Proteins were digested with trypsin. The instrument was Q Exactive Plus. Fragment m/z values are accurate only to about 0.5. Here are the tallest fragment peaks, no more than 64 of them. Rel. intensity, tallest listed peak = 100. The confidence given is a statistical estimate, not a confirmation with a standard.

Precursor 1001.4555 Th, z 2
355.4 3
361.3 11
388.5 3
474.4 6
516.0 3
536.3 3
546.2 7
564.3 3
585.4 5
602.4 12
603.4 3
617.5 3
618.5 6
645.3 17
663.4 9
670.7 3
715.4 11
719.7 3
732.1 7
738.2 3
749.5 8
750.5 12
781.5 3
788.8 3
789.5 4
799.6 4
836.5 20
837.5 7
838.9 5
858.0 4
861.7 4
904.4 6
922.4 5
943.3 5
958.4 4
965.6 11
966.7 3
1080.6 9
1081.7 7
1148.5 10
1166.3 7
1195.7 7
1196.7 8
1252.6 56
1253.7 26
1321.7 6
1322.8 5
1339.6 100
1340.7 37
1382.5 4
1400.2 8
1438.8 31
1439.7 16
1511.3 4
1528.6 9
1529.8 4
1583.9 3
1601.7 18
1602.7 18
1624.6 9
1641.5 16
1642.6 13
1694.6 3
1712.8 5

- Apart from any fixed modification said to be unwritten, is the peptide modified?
  Negative.

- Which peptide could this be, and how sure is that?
  GETIYVSGDDESFQIADR
Confidence in the match: 99%

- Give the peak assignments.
  361.3 y3, 474.4 y4, 602.4 y5, 749.5 y6, 836.5 y7, 965.6 y8, 1080.6 y9, 1195.7 y10, 1252.6 y11, 1339.6 y12, 1438.8 y13, 1601.7 y14, 858.0 y15^2+, 564.3 b5, 663.4 b6, 750.5 b7, 922.4 b9, 1528.6 b14, 1712.8 b16, 585.4 y5-NH3, 1321.7 y12-H2O, 546.2 b5-H2O, 645.3 b6-H2O, 789.5 b8-H2O, 1148.5 b11-H2O, 536.3 a5, 603.4 y5 13C, 837.5 y7 13C, 966.7 y8 13C, 1081.7 y9 13C, 1253.7 y11 13C, 1322.8 y12-H2O 13C, 1340.7 y12 13C, 1439.7 y13 13C, 1602.7 y14 13C